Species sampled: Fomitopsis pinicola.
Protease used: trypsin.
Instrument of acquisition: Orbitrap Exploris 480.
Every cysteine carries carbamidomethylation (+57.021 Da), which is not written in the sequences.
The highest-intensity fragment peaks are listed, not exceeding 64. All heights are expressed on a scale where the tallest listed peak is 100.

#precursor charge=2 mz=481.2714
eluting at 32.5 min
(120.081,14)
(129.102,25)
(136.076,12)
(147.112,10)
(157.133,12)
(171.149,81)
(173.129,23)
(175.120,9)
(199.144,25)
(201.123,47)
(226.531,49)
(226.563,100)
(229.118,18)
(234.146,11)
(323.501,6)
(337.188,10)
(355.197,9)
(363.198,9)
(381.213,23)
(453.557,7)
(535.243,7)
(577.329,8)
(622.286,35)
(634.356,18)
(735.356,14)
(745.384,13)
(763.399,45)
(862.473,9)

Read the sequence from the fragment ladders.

Precursor m/z = 481.2714, charge = 2+, neutral mass = 960.528 Da.

y series, read from the C-terminus, starting from water plus a proton (19.018):
y1 147.112: +128.094 = K
y2 234.146: +87.034 = S
y3 381.213: +147.067 = F
y5 577.329: +196.116 = a gap consistent with P + V
y6 634.356: +57.027 = G
y7 763.399: +129.043 = E
y8 862.473: +99.074 = V
How far from the last y ion to MH+? 99.06 = V

Result: VVEG<gap 196.116>FSK, incomplete where a mass is shown.

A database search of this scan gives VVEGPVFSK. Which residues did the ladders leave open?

196.116: PV, 196.121 by calculation
The whole peptide comes to 960.528 Da, against 960.528 measured.

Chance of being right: 99%
Interpreted peaks:
Imm-F: 120.081
y1-H2O: 129.102
y1: 147.112
a2: 171.149
b2: 199.144
int(VE-CO): 201.123
int(VE): 229.118
y2: 234.146
y3-H2O: 363.198
y3: 381.213
y5: 577.329
y6: 634.356
y7-H2O: 745.384
y7: 763.399
y8: 862.473